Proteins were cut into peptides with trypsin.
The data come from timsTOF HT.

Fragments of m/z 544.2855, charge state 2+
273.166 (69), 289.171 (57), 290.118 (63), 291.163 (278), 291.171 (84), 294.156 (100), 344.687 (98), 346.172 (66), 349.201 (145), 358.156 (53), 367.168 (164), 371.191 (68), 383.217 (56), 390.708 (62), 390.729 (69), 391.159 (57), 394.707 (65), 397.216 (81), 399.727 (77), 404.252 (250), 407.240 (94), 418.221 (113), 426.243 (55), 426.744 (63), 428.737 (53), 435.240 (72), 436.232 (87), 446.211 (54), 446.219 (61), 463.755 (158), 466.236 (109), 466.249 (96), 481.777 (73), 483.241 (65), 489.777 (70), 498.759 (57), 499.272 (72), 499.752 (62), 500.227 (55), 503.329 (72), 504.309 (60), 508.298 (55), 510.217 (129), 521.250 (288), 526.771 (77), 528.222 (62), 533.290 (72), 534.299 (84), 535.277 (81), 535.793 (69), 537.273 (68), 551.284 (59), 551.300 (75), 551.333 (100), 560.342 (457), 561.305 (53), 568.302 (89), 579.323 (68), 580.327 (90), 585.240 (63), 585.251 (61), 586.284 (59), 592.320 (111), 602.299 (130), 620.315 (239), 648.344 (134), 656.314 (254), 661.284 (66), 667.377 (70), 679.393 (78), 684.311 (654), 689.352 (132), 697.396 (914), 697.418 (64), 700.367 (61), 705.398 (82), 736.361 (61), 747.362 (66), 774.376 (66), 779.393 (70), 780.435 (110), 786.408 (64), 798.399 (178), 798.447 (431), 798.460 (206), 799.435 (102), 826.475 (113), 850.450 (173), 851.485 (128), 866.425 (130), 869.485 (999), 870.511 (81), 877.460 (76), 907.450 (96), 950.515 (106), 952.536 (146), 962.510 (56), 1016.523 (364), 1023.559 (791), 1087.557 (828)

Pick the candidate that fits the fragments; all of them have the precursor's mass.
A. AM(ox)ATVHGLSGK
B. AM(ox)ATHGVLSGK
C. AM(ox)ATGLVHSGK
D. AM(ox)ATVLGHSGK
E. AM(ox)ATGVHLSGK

Pick B, AM(ox)ATHGVLSGK. Matched ions (b and y): 12 for A, 15 for B, 10 for C, 10 for D and 12 for E.

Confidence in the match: 99%
Fragment ions: 291.16 is y3 | 404.25 is y4 | 560.34 is y6 | 697.40 is y7 | 349.20 is y7^2 | 798.45 is y8 | 399.73 is y8^2 | 869.49 is y9 | 435.24 is y9^2 | 1016.52 is y10 | 290.12 is b3 | 391.16 is b4 | 528.22 is b5 | 585.24 is b6 | 684.31 is b7 | 679.39 is y7-H2O | 780.44 is y8-H2O | 390.73 is y8-H2O^2 | 851.49 is y9-H2O | 426.24 is y9-H2O^2 | 499.75 is y10-H2O^2 | 510.22 is b5-H2O | 620.32 is b7-CH4SO | 779.39 is b8-H2O | 866.43 is b9-H2O | 500.23 is a5 | 656.31 is a7 | 535.28 is parent-H2O^2 | 1087.56 is parent | 294.16 is int HGV | 367.17 is int ATHG | 407.24 is int HGVL